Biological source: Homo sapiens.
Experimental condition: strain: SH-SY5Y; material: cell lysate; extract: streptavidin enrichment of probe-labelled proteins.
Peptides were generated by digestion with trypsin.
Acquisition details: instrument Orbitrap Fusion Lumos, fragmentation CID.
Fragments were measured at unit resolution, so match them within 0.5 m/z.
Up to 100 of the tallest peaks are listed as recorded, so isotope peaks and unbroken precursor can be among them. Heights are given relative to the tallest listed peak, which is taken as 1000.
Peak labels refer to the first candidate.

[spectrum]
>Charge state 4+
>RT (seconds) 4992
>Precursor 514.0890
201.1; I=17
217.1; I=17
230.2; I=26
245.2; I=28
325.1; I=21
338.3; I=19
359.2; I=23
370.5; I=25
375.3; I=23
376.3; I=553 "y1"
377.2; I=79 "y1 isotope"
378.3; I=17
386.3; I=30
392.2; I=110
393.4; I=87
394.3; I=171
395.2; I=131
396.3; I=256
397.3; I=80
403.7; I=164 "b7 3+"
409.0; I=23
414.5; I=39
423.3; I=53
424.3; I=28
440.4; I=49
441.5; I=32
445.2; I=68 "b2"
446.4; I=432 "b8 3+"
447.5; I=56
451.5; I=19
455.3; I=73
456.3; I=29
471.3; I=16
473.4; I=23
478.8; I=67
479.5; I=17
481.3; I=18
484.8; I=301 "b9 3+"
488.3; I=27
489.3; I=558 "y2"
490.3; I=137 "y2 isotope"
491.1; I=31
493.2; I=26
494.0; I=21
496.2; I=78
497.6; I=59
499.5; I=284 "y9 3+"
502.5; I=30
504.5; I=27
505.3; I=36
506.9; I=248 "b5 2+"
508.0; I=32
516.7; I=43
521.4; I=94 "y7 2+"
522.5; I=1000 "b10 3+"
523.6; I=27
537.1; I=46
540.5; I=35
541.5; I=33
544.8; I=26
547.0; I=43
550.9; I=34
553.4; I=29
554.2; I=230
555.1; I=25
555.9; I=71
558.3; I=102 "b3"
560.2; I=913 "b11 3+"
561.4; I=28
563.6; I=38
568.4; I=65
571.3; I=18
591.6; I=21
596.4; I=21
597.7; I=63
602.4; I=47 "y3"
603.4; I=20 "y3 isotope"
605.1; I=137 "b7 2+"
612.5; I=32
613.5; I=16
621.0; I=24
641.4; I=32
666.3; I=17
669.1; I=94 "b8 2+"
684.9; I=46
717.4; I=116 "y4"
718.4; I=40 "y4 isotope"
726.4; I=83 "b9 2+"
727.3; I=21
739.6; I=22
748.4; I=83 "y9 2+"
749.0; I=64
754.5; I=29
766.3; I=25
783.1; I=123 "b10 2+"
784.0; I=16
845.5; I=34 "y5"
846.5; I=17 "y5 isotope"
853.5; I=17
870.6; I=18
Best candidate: SK[TMT6plex]LPK[TMT6plex]PVQDLIK[TMT6plex]
How sure: 0.99
Theoretical neutral mass: 2052.3279 Da | Precursor mass error: -0.5 ppm | Intensity explained: 64% | Backbone bonds with an ion: 8 of 11 | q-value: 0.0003 | Species: Homo sapiens